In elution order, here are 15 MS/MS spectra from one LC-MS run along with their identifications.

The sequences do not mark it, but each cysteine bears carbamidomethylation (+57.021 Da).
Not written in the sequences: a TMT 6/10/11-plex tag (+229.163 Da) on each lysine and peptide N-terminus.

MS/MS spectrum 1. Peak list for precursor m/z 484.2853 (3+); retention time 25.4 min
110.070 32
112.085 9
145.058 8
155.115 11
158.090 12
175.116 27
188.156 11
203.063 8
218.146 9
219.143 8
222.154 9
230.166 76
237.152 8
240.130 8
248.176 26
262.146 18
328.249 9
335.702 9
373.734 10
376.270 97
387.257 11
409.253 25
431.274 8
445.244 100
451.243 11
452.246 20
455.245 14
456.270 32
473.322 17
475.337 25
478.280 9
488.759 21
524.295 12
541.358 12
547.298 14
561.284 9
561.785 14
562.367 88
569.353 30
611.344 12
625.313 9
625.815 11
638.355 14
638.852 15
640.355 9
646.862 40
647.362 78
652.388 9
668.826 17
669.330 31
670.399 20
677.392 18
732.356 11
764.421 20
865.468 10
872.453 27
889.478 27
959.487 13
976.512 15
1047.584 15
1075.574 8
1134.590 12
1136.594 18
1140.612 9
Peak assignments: 376.270 = y1 +K, 475.337 = y2 +V, 562.367 = y3 +S, 677.392 = y4 +D, 764.421 = y5 +S, 865.468 = y6 +T, 237.152 = b2^2+ +SR, 889.478 = b6, 445.244 = b6^2+, 976.512 = b7 +S, 488.759 = b7^2+, 1075.574 = b8 +V, 456.270 = b2-17, 569.353 = b3-17, 670.399 = b4-17, 335.702 = b4-17^2+, 872.453 = b6-17, 959.487 = b7-17, 1047.584 = a8, 478.280 = parent-18^3+, 203.063 = internal-SD, 112.085 = immonium R-17, 230.166 = whole tag
Assignment: SRLTSDSVK
Assignment confidence: 0.99

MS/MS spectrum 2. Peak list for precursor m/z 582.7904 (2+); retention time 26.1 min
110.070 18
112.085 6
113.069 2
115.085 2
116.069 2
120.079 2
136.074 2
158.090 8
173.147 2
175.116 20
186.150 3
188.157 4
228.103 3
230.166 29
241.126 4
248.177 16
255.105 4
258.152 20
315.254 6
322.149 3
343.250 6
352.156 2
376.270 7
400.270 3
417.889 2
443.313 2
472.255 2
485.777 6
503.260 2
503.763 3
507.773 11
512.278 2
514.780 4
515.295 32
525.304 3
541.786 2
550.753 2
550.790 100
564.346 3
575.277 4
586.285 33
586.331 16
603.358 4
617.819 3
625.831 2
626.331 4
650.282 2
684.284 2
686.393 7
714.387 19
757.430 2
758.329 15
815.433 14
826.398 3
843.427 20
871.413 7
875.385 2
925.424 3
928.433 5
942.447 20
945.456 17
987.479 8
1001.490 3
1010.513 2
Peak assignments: 175.116 = y1 +R, 322.149 = y2 +M[Oxidation], 650.282 = y5 +AQE, 343.250 = b1 +L, 400.270 = b2 +G, 515.295 = b3 +D, 586.331 = b4 +A, 714.387 = b5 +Q, 843.427 = b6 +E, 158.090 = y1-17, 258.152 = y2-64, 586.285 = y5-64, 758.329 = y7-64, 826.398 = b6-17, 315.254 = a1, 686.393 = a5, 815.433 = a6, 550.790 = parent-64^2+, 112.085 = immonium R-17, 230.166 = whole tag
Assignment: LGDAQEM[Oxidation]R
Assignment confidence: 0.99

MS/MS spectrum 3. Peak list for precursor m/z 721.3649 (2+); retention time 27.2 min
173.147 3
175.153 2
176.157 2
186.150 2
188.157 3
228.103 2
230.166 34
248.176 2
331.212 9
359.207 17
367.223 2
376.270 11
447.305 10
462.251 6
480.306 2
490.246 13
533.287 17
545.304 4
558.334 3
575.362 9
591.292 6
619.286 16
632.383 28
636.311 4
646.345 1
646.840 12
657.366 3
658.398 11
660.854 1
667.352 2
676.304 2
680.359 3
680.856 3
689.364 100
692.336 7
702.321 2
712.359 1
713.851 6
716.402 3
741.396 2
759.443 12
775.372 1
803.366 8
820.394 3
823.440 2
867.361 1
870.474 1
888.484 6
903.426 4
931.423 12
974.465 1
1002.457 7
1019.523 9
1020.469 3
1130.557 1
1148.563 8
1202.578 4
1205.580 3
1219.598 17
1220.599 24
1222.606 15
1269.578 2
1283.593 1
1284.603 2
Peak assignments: 376.270 = y1 +K, 447.305 = y2 +A, 575.362 = y3 +Q, 823.440 = y5 +TM[Oxidation], 359.207 = b1 +E, 490.246 = b2 +M, 619.286 = b3 +E, 867.361 = b5 +TM[Oxidation], 558.334 = y3-17, 658.398 = y4-64, 759.443 = y5-64, 888.484 = y6-64, 1019.523 = y7-64, 702.321 = b4-18, 803.366 = b5-64, 931.423 = b6-64, 1002.457 = b7-64, 331.212 = a1, 462.251 = a2, 591.292 = a3, 689.364 = parent-64^2+, 712.359 = parent-18^2+, 230.166 = whole tag
Assignment: EMETM[Oxidation]QAK
Assignment confidence: 0.99

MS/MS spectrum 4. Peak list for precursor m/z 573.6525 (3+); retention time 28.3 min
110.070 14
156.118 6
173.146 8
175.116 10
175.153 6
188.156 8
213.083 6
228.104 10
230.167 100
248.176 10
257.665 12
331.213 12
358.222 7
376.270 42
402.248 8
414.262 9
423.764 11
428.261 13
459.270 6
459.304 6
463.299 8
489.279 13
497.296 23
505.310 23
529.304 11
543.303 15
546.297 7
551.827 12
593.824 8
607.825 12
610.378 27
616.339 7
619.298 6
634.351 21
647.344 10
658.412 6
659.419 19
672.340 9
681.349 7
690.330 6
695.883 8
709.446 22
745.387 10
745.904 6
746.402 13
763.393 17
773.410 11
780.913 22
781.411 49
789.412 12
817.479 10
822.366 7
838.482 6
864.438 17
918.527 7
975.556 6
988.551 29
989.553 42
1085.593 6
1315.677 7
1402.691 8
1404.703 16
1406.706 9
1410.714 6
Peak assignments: 376.270 = y1 +K, 505.310 = y2 +E, 634.351 = y3 +E, 763.393 = y4 +E, 864.438 = y5 +T, 358.222 = b1 +Q, 257.665 = b2^2+ +R, 428.261 = b5^2+ +LVE, 1085.593 = b7 +TE, 543.303 = b7^2+, 607.825 = b8^2+ +E, 672.340 = b9^2+ +E, 616.339 = y3-18, 745.387 = y4-18, 497.296 = b2-17, 610.378 = b3-17, 709.446 = b4-17, 838.482 = b5-17, 230.167 = whole tag
Assignment: QRLVETEEEK
Assignment confidence: 0.99

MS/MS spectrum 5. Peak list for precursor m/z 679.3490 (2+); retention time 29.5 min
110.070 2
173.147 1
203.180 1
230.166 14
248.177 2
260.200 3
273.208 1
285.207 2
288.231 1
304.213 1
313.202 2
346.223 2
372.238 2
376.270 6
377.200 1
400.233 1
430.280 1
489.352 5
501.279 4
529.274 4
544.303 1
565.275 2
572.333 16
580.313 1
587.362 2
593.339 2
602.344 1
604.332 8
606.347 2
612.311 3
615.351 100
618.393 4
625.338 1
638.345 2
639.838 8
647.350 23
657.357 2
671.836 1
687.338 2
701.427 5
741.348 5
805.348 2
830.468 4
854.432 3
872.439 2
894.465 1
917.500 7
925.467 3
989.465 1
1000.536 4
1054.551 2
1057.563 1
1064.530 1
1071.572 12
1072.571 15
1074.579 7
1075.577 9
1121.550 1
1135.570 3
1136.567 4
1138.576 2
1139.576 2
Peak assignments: 376.270 = y1 +K, 489.352 = y2 +L, 618.393 = y3 +E, 894.465 = y5 +EM[Oxidation], 377.200 = b1 +M[Oxidation], 701.427 = y4-64, 830.468 = y5-64, 917.500 = y6-64, 400.233 = b2-64, 529.274 = b3-64, 805.348 = b5-64, 565.275 = a3, 647.350 = parent-64^2+, 230.166 = whole tag
Assignment: M[Oxidation]SEM[Oxidation]ELK
Assignment confidence: 0.90

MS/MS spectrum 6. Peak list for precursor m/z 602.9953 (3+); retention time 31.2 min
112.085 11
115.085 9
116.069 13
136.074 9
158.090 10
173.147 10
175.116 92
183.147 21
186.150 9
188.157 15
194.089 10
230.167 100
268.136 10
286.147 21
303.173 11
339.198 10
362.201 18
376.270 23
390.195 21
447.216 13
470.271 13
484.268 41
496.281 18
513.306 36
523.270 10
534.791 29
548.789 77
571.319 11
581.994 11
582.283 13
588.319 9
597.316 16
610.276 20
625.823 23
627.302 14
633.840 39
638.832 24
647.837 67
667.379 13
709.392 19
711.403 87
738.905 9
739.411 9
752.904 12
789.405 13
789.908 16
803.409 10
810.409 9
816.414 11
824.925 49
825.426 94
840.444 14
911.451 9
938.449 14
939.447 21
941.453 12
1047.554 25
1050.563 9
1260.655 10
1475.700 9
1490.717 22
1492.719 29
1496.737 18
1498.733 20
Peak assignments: 175.116 = y1 +R, 303.173 = y2 +Q, 513.306 = y4 +PI, 711.403 = y6 +PT, 840.444 = y7 +E, 709.392 = y10^2+ +GYK, 390.195 = b1 +C, 447.216 = b2 +G, 610.276 = b3 +Y, 484.268 = b4^2+ +K, 548.789 = b5^2+ +E, 597.316 = b6^2+ +P, 647.837 = b7^2+ +T, 752.904 = b9^2+ +PI, 158.090 = y1-17, 286.147 = y2-17, 496.281 = y4-17, 638.832 = b7-18^2+, 362.201 = a1, 582.283 = a3, 339.198 = internal-PIQ, 112.085 = immonium R-17, 136.074 = immonium Y, 230.167 = whole tag
Assignment: CGYKEPTPIQR
Assignment confidence: 0.99

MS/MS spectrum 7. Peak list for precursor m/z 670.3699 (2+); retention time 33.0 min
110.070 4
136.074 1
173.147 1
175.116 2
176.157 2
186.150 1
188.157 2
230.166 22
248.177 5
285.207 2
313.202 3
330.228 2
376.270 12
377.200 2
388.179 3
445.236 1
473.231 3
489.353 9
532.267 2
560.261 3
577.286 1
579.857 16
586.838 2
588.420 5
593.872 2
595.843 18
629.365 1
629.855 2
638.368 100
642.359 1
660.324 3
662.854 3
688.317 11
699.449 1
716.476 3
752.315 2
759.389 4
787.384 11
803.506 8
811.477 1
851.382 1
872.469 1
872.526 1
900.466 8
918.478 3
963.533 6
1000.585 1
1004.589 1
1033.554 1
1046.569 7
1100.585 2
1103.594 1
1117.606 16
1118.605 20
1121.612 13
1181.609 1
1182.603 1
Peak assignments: 376.270 = y1 +K, 489.353 = y2 +L, 588.420 = y3 +V, 716.476 = y4 +Q, 803.506 = y5 +S, 963.533 = y6 +C, 377.200 = b1 +M[Oxidation], 752.315 = b4 +CSQ, 851.382 = b5 +V, 699.449 = y4-17, 473.231 = b2-64, 560.261 = b3-64, 688.317 = b4-64, 787.384 = b5-64, 900.466 = b6-64, 638.368 = parent-64^2+, 230.166 = whole tag
Assignment: M[Oxidation]CSQVLK
Assignment confidence: 0.90

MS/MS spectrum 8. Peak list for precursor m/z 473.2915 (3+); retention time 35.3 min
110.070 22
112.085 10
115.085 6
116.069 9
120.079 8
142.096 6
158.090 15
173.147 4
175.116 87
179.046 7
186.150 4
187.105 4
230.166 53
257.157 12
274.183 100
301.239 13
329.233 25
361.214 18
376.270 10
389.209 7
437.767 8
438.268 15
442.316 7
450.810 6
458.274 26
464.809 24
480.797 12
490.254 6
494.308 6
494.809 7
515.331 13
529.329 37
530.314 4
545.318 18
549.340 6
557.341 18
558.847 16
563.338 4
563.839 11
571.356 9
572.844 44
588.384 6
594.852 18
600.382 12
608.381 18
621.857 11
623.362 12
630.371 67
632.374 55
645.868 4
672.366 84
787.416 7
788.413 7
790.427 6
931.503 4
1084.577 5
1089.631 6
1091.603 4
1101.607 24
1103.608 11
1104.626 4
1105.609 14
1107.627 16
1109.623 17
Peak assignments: 175.116 = y1 +R, 274.183 = y2 +V, 361.214 = y3 +S, 490.254 = y4 +E, 480.797 = y6^2+ +IK, 1089.631 = y7 +E, 545.318 = y7^2+, 329.233 = b1 +V, 458.274 = b2 +E, 571.356 = b3 +I, 464.809 = b4^2+ +K, 529.329 = b5^2+ +E, 572.844 = b6^2+ +S, 158.090 = y1-17, 257.157 = y2-17, 563.839 = b6-18^2+, 301.239 = a1, 187.105 = internal-SV, 600.382 = internal-EIK, 112.085 = immonium R-17, 230.166 = whole tag
Assignment: VEIKESVR
Assignment confidence: 0.99

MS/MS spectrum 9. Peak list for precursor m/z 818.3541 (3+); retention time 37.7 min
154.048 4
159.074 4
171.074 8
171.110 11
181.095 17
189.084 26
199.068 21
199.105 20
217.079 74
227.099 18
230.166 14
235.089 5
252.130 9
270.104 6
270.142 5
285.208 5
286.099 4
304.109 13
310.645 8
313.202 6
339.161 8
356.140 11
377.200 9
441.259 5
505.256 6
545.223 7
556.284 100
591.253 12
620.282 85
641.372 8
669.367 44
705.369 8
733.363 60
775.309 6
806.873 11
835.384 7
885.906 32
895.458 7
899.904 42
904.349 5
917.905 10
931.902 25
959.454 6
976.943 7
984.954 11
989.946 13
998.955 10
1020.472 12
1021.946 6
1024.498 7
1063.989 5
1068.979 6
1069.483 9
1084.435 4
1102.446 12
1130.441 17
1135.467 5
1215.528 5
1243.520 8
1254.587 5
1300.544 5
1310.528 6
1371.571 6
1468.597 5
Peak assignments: 235.089 = y2 +ES, 591.253 = y6, 1135.467 = y11, 377.200 = b1 +M[Oxidation], 505.256 = b2 +Q, 620.282 = b3 +D, 733.363 = b4 +I, 959.454 = b6 +PE, 931.902 = b14^2+, 217.079 = y2-18, 304.109 = y3-18, 441.259 = b2-64, 556.284 = b3-64, 669.367 = b4-64, 895.458 = b6-64, 1024.498 = b7-64, 1254.587 = b9-64, 1021.946 = b16-18^2+, 705.369 = a4, 252.130 = internal-PTA-18, 270.142 = internal-PTA, 356.140 = internal-PEE, 230.166 = whole tag
Assignment: M[Oxidation]QDIPEETESRDGEPTASES
Assignment confidence: 0.90

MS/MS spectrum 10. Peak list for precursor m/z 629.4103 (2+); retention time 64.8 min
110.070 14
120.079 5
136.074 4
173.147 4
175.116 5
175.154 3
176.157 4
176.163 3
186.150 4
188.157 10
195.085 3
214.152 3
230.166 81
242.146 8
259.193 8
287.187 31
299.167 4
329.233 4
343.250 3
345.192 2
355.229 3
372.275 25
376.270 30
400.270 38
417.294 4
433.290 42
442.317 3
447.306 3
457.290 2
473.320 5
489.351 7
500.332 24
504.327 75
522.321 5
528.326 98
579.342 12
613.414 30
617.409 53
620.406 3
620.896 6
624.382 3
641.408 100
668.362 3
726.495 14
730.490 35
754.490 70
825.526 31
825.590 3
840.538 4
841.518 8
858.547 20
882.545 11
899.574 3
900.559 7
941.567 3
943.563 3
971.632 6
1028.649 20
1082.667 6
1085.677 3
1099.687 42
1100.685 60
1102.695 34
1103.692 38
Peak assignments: 376.270 = y1 +K, 433.290 = y2 +G, 504.327 = y3 +A, 617.409 = y4 +I, 730.490 = y5 +L, 858.547 = y6 +Q, 971.632 = y7 +L, 287.187 = b1 +G, 400.270 = b2 +L, 528.326 = b3 +Q, 641.408 = b4 +L, 754.490 = b5 +I, 825.526 = b6 +A, 882.545 = b7 +G, 841.518 = y6-17, 624.382 = b4-17, 259.193 = a1, 372.275 = a2, 500.332 = a3, 613.414 = a4, 726.495 = a5, 620.406 = parent-18^2+, 620.896 = parent-17^2+, 214.152 = internal-LQ-28, 242.146 = internal-LQ, 355.229 = internal-LQL, 230.166 = whole tag
Assignment: GLQLIAGK
Assignment confidence: 0.99

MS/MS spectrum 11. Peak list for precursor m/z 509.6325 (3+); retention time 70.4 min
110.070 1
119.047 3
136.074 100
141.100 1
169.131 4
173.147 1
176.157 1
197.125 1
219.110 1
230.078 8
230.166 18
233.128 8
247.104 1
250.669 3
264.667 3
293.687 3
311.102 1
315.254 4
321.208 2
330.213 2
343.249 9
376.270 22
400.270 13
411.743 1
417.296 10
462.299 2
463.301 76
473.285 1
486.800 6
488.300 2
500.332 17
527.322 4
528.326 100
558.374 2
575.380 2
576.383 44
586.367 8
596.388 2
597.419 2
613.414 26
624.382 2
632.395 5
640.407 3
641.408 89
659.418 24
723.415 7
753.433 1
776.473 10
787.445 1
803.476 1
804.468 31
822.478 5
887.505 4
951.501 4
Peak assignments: 376.270 = y1 +K, 463.301 = y2 +S, 576.383 = y3 +I, 723.415 = y4 +M[Oxidation], 343.249 = b1 +I, 400.270 = b2 +G, 528.326 = b3 +Q, 641.408 = b4 +L, 804.468 = b5 +Y, 951.501 = b6 +M[Oxidation], 558.374 = y3-18, 659.418 = y4-64, 822.478 = y5-64, 624.382 = b4-17, 787.445 = b5-17, 887.505 = b6-64, 315.254 = a1, 500.332 = a3, 613.414 = a4, 776.473 = a5, 488.300 = parent-64^3+, 311.102 = internal-YM[Oxidation], 136.074 = immonium Y, 230.166 = whole tag
Assignment: IGQLYM[Oxidation]ISK
Assignment confidence: 0.99

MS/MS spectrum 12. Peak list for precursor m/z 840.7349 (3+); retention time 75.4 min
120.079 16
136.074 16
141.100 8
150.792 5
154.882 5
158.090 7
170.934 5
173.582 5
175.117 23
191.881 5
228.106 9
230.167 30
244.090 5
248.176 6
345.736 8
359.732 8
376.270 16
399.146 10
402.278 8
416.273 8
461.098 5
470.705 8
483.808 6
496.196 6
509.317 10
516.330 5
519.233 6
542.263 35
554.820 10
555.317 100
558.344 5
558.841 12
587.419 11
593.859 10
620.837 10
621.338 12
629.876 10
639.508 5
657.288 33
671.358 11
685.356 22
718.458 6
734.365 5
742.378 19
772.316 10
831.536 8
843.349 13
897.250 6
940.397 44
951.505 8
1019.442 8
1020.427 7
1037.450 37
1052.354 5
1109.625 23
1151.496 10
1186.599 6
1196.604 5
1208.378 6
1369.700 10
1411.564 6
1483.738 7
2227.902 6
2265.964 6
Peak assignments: 175.117 = y1 +R, 542.263 = y4 +YFG, 657.288 = y5 +D, 772.316 = y6 +D, 843.349 = y7 +A, 940.397 = y8 +P, 470.705 = y8^2+, 1037.450 = y9 +P, 519.233 = y9^2+, 1151.496 = y10 +N, 1411.564 = y12 +ME, 587.419 = b1 +K, 718.458 = b2 +M, 359.732 = b2^2+, 831.536 = b3 +L, 416.273 = b3^2+, 1109.625 = b5 +YD, 555.317 = b5^2+, 620.837 = b6^2+ +M, 1369.700 = b7 +E, 685.356 = b7^2+, 1483.738 = b8 +N, 742.378 = b8^2+, 158.090 = y1-17, 1019.442 = y9-18, 1020.427 = y9-17, 244.090 = internal-EN, 399.146 = internal-PADD, 496.196 = internal-PPADD, 120.079 = immonium F, 136.074 = immonium Y, 230.167 = whole tag, 621.338 = b6^2+ isotope
Assignment: KMLYDMENPPADDYFGR
Assignment confidence: 0.99

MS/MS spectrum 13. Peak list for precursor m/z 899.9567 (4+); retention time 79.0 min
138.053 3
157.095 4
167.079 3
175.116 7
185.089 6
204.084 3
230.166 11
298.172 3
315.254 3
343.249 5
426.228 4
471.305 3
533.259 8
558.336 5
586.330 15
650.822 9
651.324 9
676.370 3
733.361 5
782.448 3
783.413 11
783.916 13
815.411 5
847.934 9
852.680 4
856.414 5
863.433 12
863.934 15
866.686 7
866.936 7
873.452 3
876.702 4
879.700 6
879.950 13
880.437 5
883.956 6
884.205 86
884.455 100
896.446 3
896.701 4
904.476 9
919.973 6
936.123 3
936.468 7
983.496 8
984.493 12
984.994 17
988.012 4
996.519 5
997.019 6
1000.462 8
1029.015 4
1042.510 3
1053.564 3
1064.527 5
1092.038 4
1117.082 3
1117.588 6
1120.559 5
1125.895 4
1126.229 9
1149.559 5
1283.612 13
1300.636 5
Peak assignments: 175.116 = y1 +R, 533.259 = y5, 1300.636 = y13, 650.822 = y13^2+, 863.433 = y17^2+, 919.973 = y18^2+ +L, 984.493 = y19^2+ +E, 343.249 = b1 +L, 471.305 = b2 +Q, 586.330 = b3 +D, 733.361 = b4 +M[Oxidation], 815.411 = b12^2+, 936.468 = b14^2+ +EL, 984.994 = b15^2+ +P, 856.414 = y8-17, 1000.462 = y10-17, 1283.612 = y13-17, 782.448 = b5-64, 315.254 = a1, 558.336 = a3, 883.956 = parent-64^4+, 298.172 = internal-LPS, 426.228 = internal-PSLQ, 230.166 = whole tag, 651.324 = y13^2+ isotope, 863.934 = y17^2+ isotope
Assignment: LQDM[Oxidation]LANLRDVDELPSLQPSVGSPSRPSSSR
Assignment confidence: 0.90

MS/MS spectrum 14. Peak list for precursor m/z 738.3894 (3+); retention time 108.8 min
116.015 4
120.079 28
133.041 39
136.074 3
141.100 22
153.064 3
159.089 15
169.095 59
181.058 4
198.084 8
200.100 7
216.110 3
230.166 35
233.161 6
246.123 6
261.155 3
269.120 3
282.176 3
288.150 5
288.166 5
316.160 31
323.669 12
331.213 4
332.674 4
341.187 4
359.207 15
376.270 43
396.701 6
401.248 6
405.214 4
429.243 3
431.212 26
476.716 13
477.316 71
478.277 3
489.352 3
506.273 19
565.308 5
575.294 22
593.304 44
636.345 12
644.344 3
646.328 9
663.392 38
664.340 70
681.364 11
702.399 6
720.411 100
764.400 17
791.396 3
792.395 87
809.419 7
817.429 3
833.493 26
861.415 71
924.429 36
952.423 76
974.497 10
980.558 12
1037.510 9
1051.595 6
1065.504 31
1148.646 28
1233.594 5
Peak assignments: 376.270 = y1 +K, 477.316 = y2 +T, 663.392 = y3 +W, 720.411 = y4 +G, 833.493 = y5 +L, 980.558 = y6 +F, 1051.595 = y7 +A, 1148.646 = y8 +P, 359.207 = b1 +E, 506.273 = b2 +F, 593.304 = b3 +S, 664.340 = b4 +A, 792.395 = b5 +Q, 952.423 = b6 +C, 1065.504 = b7 +I, 1233.594 = b9 +PA, 702.399 = y4-18, 575.294 = b3-18, 646.328 = b4-18, 331.213 = a1, 478.277 = a2, 565.308 = a3, 636.345 = a4, 764.400 = a5, 924.429 = a6, 1037.510 = a7, 141.100 = internal-PA-28, 169.095 = internal-PA, 200.100 = internal-AQ, 233.161 = internal-FL-28, 261.155 = internal-FL, 282.176 = internal-IPA, 316.160 = internal-PAF, 429.243 = internal-IPAF, 120.079 = immonium F, 133.041 = immonium C(cam), 159.089 = immonium W, 230.166 = whole tag
Assignment: EFSAQCIPAFLGWTK
Assignment confidence: 0.99

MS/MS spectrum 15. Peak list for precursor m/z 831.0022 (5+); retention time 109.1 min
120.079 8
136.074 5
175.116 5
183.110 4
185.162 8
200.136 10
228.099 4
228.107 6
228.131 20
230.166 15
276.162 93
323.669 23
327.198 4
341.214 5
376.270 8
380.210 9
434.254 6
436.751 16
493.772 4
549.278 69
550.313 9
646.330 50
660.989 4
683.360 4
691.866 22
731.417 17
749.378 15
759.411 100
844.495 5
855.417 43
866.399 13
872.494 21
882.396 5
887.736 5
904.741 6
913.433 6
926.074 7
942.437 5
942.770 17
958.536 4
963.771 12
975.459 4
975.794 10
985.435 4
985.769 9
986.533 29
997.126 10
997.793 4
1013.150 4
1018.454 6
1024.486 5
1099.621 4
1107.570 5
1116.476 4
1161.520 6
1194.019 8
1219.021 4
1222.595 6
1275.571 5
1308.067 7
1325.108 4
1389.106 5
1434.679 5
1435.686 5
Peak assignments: 175.116 = y1 +R, 276.162 = y2 +T, 691.866 = y9^2+, 749.378 = y10^2+ +D, 855.417 = y12^2+ +PD, 660.989 = y14^3+ +RD, 434.254 = b2 +GF, 549.278 = b3 +D, 646.330 = b4 +P, 759.411 = b5 +L, 872.494 = b6 +L, 986.533 = b7 +N, 1099.621 = b8 +L, 731.417 = a5, 844.495 = a6, 958.536 = a7, 200.136 = internal-LN-28, 228.131 = internal-LN, 327.198 = internal-NLV, 341.214 = internal-LLN, 120.079 = immonium F, 136.074 = immonium Y, 230.166 = whole tag
Assignment: GFDPLLNLVLDGTM[Oxidation]EYM[Oxidation]RDPDDQYKLTEDTR
Assignment confidence: 0.90

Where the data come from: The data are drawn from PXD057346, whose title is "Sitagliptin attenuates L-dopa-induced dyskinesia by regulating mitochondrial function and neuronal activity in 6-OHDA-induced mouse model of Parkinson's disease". The biological material was derived from Mus musculus. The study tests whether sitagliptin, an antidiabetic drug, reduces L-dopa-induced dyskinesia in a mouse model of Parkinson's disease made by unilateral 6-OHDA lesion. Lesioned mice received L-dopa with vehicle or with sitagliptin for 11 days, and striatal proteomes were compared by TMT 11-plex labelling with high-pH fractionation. Sample conditions: run type: fraction series; material: striatum; mixed conditions: vehicle + L-dopa and sitagliptin + L-dopa; fraction: fraction 01. The protein sample was treated with trypsin for digestion. The measurements used Orbitrap Exploris 240 as the mass spectrometer and HCD for fragmentation.